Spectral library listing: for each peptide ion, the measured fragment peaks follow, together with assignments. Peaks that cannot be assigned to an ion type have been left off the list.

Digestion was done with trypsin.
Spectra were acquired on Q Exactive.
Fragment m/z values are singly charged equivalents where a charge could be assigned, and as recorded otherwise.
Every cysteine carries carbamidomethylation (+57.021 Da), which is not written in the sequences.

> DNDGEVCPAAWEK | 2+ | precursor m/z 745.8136
701.3571;100 y(6)
861.3862;59 y(7)
462.2327;52 y(3)
230.0762;52 b(2)
960.4567;43 y(8)
240.1333;28 int PAA
533.2676;26 y(4)
400.1631;23 int CPAA
276.1536;22 y(2)
345.1027;21 b(3)
302.0972;20 int DGE
385.0972;20 b(4)-NH3
514.1381;19 b(5)-NH3
147.1120;18 y(1)
531.1650;18 b(5)
258.1439;16 y(2)-H2O
1146.5111;16 y(10)
212.0656;15 b(2)-H2O
328.0756;15 b(3)-NH3
213.0501;15 b(2)-NH3
844.3602;12 y(7)-NH3
129.1019;12 y(1)-H2O
187.0714;12 int GE
329.1266;12 int CPA
169.0961;10 int PA
130.0860;10 y(1)-NH3
159.0911;10 imm(W)
202.0813;9 a(2)
555.2510;9 int PAAWE
260.1052;9 int VC
513.1539;8 b(5)-H2O
173.0549;8 int DG
316.1278;7 int WE
402.1240;7 b(4)
426.2112;6 int PAAW
284.0859;5 int DGE-H2O
327.0928;5 b(3)-H2O
1089.4858;5 y(9)
133.0426;5 imm(C(cam))
843.3726;5 y(7)-H2O
445.2046;5 y(3)-NH3
102.0550;4 imm(E)
683.3487;4 y(6)-H2O
613.2043;4 b(6)-NH3
604.3038;4 y(5)
387.1631;3 int AWE
630.2306;3 b(6)
503.1724;3 a(5)
How sure: 99%

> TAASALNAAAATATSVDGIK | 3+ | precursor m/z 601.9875
173.0916;100 b(2)
145.0967;98 a(2)
719.3903;49 y(7)
700.3607;45 b(8)
317.2179;36 y(3)
790.4276;33 y(8)
147.1126;31 y(1)
891.4694;30 y(9)
157.1333;29 int AL-CO
129.1019;26 y(1)-H2O
185.1280;26 int AL
771.3972;25 b(9)
618.3420;24 y(6)
130.0861;20 y(1)-NH3
432.2448;18 y(4)
962.5092;18 y(10)
244.1285;17 b(3)
629.3198;15 b(7)
212.1017;15 int AAS-H2O
226.1179;15 b(3)-H2O
753.3821;14 b(9)-H2O
944.4948;13 y(10)-H2O
611.3035;13 b(7)-H2O
228.1335;12 int LN
1033.5394;12 y(11)
313.1495;10 b(4)-H2O
155.0809;10 b(2)-H2O
1015.5275;10 y(11)-H2O
683.3367;10 b(8)-NH3
531.3104;9 y(5)
143.0813;9 int AA
186.0869;9 int NA
315.1657;9 int AAAT
873.4641;9 y(9)-H2O
384.1866;8 b(5)-H2O
115.0865;8 int AA-CO
169.0967;7 int SV-H2O
331.1600;6 b(4)
682.3474;6 b(8)-H2O
299.1702;6 int ALN
402.1955;6 b(5)
260.1961;6 y(2)
159.0762;5 int AS
187.1067;5 int SV
158.0916;4 int NA-CO
230.1125;4 int AAS
214.1189;4 int AAA
497.2685;4 b(6)-H2O
544.2864;4 y(12)-NH3^2
How sure: 99%